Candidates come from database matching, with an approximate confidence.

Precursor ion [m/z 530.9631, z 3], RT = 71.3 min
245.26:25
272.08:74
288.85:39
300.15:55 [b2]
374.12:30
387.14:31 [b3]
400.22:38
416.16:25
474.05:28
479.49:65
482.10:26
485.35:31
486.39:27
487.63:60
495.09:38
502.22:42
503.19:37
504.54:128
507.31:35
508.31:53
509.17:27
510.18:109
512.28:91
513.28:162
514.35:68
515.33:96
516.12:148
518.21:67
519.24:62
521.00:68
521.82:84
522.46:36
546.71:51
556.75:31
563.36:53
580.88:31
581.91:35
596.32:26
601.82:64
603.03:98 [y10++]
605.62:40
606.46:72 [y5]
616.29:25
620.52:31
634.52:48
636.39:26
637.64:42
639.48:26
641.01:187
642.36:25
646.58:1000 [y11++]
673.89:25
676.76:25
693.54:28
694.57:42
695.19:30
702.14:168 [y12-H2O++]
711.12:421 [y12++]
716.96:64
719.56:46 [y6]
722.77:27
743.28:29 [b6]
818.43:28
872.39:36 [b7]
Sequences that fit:
#1 [Carbamidomethyl]-IESLNEEIAFLKK	85%
Modifications: carbamidomethylation on the N-terminus
Elemental formula: C72H119N17O23
Calculated mass: 1589.8665 Da
Error: +0.6 ppm
Protein match: Desmin (Des, P31001)
Neutral mass: 1589.867 Da
Stretches of unproven order: L4-E6, A9-K13

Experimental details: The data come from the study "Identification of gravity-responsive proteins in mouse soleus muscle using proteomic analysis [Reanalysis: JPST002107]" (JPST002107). Organism: Mus musculus. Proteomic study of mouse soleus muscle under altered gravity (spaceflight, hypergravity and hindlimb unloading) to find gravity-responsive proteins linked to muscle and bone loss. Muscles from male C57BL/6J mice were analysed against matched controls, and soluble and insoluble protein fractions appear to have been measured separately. Recorded for this sample: strain: C57BL/6J; material: soleus muscle; treatment: hypergravity. The digesting enzyme was trypsin. Measured on LTQ Orbitrap Elite. Fragments were measured at unit resolution, so match them within 0.5 m/z.